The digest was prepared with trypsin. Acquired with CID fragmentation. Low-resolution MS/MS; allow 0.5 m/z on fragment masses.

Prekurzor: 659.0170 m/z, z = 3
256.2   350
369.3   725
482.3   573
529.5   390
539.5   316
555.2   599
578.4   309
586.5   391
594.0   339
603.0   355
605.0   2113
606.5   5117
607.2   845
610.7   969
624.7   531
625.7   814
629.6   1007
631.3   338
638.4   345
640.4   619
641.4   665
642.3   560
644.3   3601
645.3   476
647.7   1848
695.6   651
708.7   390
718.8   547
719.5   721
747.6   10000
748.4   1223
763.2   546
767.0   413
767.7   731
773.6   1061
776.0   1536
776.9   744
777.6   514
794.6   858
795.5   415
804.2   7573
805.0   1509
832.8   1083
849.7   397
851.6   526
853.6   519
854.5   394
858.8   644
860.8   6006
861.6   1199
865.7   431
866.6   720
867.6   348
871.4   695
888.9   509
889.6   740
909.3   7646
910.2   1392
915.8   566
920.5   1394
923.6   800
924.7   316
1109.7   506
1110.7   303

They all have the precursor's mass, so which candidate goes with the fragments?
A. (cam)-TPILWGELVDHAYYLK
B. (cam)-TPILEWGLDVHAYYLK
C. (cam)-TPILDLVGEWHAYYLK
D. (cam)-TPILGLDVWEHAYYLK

Which one? D, (cam)-TPILGLDVWEHAYYLK.

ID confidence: high
Marked peaks:
256.2	b2
369.3	b3
539.5	b5
586.5	y4
605.0	y9++
606.5	y15+++
640.4	y5-NH3
695.6	b12++
747.6	y12++
794.6	y6
795.5	y6 isotope
804.2	y13++
858.8	b14++
860.8	y14++
866.6	b8
867.6	b8 isotope
909.3	y15++
923.6	y7
924.7	y7 isotope
1109.7	y8
1110.7	y8 isotope